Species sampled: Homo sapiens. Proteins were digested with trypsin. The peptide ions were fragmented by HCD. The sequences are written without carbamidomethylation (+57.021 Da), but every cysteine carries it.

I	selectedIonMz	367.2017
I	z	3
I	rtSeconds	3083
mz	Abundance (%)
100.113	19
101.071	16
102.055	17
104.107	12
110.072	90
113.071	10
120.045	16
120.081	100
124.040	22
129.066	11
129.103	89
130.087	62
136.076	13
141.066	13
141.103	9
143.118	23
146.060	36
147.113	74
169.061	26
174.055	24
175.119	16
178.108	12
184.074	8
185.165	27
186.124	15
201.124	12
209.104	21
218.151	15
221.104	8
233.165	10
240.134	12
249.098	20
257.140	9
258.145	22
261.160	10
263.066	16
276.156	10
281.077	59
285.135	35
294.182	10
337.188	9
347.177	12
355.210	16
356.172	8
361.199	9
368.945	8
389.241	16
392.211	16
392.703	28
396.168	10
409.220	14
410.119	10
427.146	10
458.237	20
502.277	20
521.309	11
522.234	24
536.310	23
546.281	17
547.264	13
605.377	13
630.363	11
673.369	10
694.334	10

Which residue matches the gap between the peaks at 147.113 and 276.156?
The gap comes to 129.043. The residue that fits is glutamate (E), residue mass 129.043.

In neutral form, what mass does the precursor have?
1098.583 Da, i.e. (m/z − 1.00728) × 3.

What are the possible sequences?
QGLQHFLEK
How sure: 99%

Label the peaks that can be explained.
{"147.113": "y1+ +K", "276.156": "y2+ +E", "389.241": "y3+ +L", "536.310": "y4+ +F", "673.369": "y5+ +H", "337.188": "y5++", "129.103": "y1-H2O+", "130.087": "y1-NH3+", "258.145": "y2-H2O+", "392.211": "y6-H2O++", "392.703": "y6-NH3++", "169.061": "b2-NH3+", "409.220": "b4-H2O+", "546.281": "b5-H2O+", "547.264": "b5-NH3+", "694.334": "b6-NH3+", "347.177": "b6-H2O++", "101.071": "a1+", "361.199": "p-H2O+++", "233.165": "int FL-CO", "257.140": "int HF-CO", "261.160": "int FL", "285.135": "int HF", "102.055": "immonium E", "110.072": "immonium H", "120.081": "immonium F"}

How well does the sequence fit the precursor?
Referenced to the computed m/z of 367.2013, the error is +1.0 ppm.

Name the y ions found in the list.
y1, y2, y3, y4 and y5.